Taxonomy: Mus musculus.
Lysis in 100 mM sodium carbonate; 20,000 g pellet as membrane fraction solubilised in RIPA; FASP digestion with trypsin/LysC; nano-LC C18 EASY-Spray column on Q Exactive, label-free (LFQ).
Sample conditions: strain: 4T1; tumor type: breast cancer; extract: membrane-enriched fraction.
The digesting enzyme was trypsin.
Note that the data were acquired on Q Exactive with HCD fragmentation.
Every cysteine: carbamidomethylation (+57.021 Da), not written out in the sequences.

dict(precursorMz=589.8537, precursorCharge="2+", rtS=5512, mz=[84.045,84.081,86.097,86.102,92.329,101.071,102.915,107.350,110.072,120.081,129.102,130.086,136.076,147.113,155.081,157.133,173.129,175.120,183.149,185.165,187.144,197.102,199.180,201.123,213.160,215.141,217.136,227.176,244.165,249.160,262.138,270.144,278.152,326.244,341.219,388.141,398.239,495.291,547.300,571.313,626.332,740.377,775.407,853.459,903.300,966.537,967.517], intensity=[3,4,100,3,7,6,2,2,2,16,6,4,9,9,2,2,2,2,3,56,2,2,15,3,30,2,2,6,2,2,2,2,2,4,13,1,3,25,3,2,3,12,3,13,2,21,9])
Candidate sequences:
1) LVLLNMPGPPK | near certain
Formula: C55H95N13O13S
Monoisotopic mass: 1177.6893 Da
Matched intensity: 77%
Bonds covered: 9 of 10
Measured neutral mass: 1177.693 Da
Ions assigned:
84.08: K-NH3 immonium
86.10: L/I immonium
129.10: y_1-H2O
130.09: y_1-NH3
147.11: y_1
155.08: int(PG)
185.17: a_2
199.18: int(LL-CO)
213.16: b_2
227.18: int(LL)
244.17: y_2
326.24: b_3
341.22: y_3
398.24: y_4
495.29: y_5
626.33: y_6
740.38: y_7
853.46: y_8
966.54: y_9